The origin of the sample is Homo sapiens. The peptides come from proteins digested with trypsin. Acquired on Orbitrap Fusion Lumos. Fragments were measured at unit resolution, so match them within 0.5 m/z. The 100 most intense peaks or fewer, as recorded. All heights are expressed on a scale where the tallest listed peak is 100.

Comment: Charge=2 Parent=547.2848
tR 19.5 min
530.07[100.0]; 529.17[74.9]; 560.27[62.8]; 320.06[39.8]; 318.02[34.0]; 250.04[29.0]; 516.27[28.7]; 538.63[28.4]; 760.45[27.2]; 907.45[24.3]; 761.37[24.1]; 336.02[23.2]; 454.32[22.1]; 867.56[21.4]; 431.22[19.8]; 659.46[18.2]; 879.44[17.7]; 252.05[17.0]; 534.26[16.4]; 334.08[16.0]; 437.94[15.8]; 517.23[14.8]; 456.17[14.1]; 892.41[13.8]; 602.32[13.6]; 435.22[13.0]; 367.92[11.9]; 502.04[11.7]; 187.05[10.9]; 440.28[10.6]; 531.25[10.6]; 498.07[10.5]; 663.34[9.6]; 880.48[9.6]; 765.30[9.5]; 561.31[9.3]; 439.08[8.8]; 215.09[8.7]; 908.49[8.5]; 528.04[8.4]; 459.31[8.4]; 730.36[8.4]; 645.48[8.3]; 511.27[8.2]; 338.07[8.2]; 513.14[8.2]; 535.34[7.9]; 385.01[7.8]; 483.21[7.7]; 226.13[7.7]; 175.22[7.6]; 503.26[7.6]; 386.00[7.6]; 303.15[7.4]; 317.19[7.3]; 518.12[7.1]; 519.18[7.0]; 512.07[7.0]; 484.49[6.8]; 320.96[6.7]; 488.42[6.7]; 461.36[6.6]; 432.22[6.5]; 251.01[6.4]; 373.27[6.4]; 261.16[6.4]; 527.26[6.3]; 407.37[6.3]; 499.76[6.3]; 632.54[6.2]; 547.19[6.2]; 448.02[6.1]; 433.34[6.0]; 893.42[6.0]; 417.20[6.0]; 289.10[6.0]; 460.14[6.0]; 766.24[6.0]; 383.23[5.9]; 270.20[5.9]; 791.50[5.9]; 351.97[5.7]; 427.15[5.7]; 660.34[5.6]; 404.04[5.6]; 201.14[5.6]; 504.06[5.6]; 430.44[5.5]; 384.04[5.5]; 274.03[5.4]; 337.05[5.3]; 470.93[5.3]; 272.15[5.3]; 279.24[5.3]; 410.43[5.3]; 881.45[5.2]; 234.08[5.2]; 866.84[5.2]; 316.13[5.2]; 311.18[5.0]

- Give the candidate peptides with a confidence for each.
  SVFTVEQQR
Match probability: 99%

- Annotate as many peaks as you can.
  175.22,y1
303.15,y2
431.22,y3
560.27,y4
659.46,y5
760.45,y6
907.45,y7
454.32,y7^2
187.05,b2
334.08,b3
435.22,b4
534.26,b5
663.34,b6
791.50,b7
316.13,b3-H2O
417.20,b4-H2O
516.27,b5-H2O
432.22,y3 13C
535.34,b5 13C
561.31,y4 13C
660.34,y5 13C
908.49,y7 13C

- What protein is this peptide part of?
  Highly divergent homeobox (HDX, Q7Z353), residues 5 to 13.

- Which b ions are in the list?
  b2, b3, b4, b5, b6 and b7.

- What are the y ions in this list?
  y1, y2, y3, y4, y5, y6 and y7.

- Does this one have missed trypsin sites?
  No, none.